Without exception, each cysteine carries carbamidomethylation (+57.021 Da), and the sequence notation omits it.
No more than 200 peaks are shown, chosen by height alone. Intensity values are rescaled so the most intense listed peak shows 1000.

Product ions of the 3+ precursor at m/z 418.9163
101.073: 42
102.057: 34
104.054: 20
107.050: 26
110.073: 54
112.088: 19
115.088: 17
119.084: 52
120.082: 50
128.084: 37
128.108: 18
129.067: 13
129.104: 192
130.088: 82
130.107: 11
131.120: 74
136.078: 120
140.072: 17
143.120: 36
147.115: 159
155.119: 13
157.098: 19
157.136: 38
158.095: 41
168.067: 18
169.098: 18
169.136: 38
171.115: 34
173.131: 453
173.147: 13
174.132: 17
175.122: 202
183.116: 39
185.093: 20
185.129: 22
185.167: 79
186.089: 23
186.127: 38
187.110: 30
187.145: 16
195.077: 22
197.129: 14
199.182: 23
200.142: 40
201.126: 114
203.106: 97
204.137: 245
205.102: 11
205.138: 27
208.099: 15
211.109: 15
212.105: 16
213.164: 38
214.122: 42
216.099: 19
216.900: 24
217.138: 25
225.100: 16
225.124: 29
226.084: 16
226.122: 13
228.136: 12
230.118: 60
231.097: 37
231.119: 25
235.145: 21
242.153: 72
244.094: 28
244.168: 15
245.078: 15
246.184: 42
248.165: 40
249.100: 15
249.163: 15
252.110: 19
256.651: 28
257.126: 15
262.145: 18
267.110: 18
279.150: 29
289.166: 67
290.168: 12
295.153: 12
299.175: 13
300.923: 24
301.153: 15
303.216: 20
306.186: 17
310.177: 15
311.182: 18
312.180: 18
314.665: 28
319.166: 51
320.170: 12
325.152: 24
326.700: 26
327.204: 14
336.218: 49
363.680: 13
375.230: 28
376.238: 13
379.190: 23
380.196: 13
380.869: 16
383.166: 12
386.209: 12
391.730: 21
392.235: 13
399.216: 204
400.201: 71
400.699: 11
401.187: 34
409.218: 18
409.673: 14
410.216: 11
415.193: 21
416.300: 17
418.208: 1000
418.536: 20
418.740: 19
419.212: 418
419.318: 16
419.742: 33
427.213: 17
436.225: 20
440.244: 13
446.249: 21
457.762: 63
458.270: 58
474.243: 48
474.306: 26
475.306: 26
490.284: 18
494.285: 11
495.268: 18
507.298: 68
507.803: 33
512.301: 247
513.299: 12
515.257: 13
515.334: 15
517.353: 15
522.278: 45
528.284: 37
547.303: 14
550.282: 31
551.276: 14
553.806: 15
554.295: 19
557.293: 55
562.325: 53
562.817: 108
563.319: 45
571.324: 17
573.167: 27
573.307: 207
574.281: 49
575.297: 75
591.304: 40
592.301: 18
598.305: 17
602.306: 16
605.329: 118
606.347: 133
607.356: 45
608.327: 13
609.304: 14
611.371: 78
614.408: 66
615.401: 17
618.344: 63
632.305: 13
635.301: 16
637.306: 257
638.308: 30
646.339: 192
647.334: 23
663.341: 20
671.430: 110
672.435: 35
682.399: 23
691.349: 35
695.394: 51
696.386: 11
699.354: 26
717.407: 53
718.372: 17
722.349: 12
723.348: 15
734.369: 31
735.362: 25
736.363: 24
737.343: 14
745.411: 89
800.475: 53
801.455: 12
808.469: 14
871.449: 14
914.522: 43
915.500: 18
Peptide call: IQVNEGPTLKR (confidence 99%)
Mods: none; Elemental formula: C54H95N17O17; Monoisotopic mass: 1253.7092 Da; Error: +14.2 ppm; Explained intensity: 13%; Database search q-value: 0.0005; From protein: Large ribosomal subunit protein uL22 (rplV, A0A1D2LCI4); Taxon: Brochothrix thermosphacta; Precursor neutral mass: 1253.727 Da; Stretches of unproven order: none
Peak annotations: 175.122 -> y1, 303.216 -> y2, 416.300 -> y3, 517.353 -> y4, 614.408 -> y5, 671.430 -> y6, 336.218 -> y6²⁺, 800.475 -> y7, 914.522 -> y8, 457.762 -> y8²⁺, 507.298 -> y9²⁺, 571.324 -> y10²⁺, 242.153 -> b2, 158.095 -> y1-NH3, 200.142 -> y3-NH3²⁺, 562.325 -> y10-H2O²⁺, 562.817 -> y10-NH3²⁺, 225.124 -> b2-NH3, 101.073 -> Imm-Q, 102.057 -> Imm-E, 112.088 -> Imm-R-NH3, 507.803 -> y9²⁺ iso1, 563.319 -> y10-NH3²⁺ iso1, 672.435 -> y6 iso1

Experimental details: Recorded for this sample: material: bacterial cells; medium: meat simulation medium; time: exponential growth phase. Digest: trypsin. Note that the data were acquired on Q Exactive HF-X with HCD fragmentation.